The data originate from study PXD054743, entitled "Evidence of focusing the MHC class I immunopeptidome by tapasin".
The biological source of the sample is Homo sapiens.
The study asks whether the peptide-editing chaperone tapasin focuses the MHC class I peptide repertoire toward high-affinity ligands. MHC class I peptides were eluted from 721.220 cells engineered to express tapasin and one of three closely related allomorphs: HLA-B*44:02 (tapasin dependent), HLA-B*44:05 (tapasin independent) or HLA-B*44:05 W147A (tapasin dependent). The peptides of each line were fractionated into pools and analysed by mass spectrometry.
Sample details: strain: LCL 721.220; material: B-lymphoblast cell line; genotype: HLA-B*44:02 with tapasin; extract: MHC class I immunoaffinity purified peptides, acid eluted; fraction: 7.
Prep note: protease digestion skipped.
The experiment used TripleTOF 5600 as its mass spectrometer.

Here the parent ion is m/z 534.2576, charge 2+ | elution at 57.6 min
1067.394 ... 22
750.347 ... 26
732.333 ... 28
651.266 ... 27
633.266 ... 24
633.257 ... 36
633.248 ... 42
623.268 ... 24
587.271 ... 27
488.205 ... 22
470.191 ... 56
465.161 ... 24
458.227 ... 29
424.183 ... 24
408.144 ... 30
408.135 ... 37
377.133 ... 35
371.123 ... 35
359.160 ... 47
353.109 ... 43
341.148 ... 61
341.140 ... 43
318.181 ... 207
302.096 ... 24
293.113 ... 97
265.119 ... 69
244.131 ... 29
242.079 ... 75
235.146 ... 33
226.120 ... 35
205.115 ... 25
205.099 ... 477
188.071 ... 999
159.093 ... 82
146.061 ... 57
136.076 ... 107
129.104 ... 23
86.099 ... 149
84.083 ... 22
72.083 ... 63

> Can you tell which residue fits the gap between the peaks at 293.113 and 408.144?
The step is 115.031; aspartate (D) has residue mass 115.027 and matches it.

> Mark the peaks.
205.099 y1 +W
318.181 y2 +L
293.113 b2 +YE
408.144 b3 +D
465.161 b4 +G
651.266 b6 +SV
633.248 b6-18
732.333 b7-18
265.119 a2
623.268 a6
226.120 int GSV-18
244.131 int GSV
359.160 int DGSV
72.083 imm. V
86.099 imm. L/I
136.076 imm. Y
159.093 imm. W

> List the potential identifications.
YEDGSVVLW
Confidence in the match: 99%

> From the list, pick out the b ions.
b2, b3, b4 and b6.

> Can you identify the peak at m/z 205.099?
The peak at m/z 205.099 is assigned to y1, which represents the last residue (W), charge 1+.